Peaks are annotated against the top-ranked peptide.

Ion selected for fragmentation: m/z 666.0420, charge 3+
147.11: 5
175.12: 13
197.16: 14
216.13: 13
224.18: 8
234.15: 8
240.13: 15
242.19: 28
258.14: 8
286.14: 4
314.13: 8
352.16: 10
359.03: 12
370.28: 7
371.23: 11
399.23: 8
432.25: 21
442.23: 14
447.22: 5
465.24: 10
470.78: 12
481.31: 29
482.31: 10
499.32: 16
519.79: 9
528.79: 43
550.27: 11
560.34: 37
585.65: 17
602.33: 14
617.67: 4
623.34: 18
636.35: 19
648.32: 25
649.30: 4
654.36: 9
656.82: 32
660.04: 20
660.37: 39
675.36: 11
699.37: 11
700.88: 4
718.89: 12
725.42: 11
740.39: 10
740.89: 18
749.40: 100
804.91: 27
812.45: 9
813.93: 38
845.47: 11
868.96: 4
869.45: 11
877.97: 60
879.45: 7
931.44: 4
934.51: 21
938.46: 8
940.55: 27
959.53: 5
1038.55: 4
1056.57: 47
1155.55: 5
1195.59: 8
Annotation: 147.11 (y1); 216.13 (y2-H2O); 224.18 (b2-H2O); 234.15 (y2); 240.13 (internal-KE-H2O); 242.19 (b2); 258.14 (internal-KE); 286.14 (internal-GID); 314.13 (internal-PES); 370.28 (b3); 371.23 (internal-IKE); 432.25 (y4); 442.23 (internal-PESK); 470.78 (b8++); 481.31 (b4-H2O); 499.32 (b4); 519.79 (y10-H2O++); 528.79 (y10++); 560.34 (y5); 585.65 (y16+++); 623.34 (y17+++); 636.35 (y12++); 660.04 (parent-H2O+++); 660.37 (parent-NH3+++); 675.36 (y6); 700.88 (y13++); 718.89 (b13++); 725.42 (b6); 740.39 (y14-H2O++); 740.89 (y14-NH3++); 749.40 (y14++); 804.91 (y15-H2O++); 812.45 (b7); 813.93 (y15++); 845.47 (y8); 868.96 (y16-H2O++); 869.45 (y16-NH3++); 877.97 (y16++); 934.51 (y17++); 940.55 (b8); 959.53 (y9); 1038.55 (y10-H2O); 1056.57 (y10)
Ranking:
1. KIKEPESKPNGIDKPTSK (prob. 0.99)
Mass error: +2.1 ppm

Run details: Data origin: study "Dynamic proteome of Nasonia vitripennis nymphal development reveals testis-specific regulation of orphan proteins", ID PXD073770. Source species: Nasonia vitripennis. Digestion of the proteins employed trypsin. MS used: Q Exactive HF.